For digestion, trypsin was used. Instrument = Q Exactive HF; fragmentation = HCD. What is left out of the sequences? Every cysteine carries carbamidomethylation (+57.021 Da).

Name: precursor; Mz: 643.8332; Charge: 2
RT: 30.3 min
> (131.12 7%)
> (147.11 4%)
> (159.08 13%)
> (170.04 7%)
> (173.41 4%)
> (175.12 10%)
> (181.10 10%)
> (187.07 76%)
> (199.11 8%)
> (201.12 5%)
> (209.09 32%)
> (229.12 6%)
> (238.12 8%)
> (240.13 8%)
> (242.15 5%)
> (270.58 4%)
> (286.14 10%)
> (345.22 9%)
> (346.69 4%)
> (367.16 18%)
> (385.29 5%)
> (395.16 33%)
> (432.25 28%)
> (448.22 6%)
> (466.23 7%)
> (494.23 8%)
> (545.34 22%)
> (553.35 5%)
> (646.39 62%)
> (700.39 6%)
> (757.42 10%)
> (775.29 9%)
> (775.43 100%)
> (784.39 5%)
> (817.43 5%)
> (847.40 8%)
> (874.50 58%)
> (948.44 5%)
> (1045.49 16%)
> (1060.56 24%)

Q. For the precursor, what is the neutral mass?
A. It is 1285.652 Da, since (m/z − 1.00728) × 2 gives that value.

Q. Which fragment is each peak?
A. 159.08 is internal GE-28; 175.12 is y1; 187.07 is internal GE; 199.11 is a2; 201.12 is internal LS; 209.09 is b2-18; 229.12 is internal EV; 286.14 is internal GEV; 345.22 is y3; 395.16 is b4-18; 432.25 is y4; 494.23 is b5-18; 545.34 is y5; 646.39 is y6; 757.42 is y7-18; 775.43 is y7; 874.50 is y8; 1060.56 is y10

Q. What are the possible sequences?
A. EPGEVETLSGLR
How sure: 99%

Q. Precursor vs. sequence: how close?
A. Since the calculated m/z is 643.8330, the error works out to +0.4 ppm.

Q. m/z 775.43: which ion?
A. Peak at m/z 775.43, assigned y7: the last 7 residues (ETLSGLR), charge 1+.

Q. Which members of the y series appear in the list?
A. y1, y3, y4, y5, y6, y7, y8 and y10.

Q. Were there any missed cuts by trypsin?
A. Zero.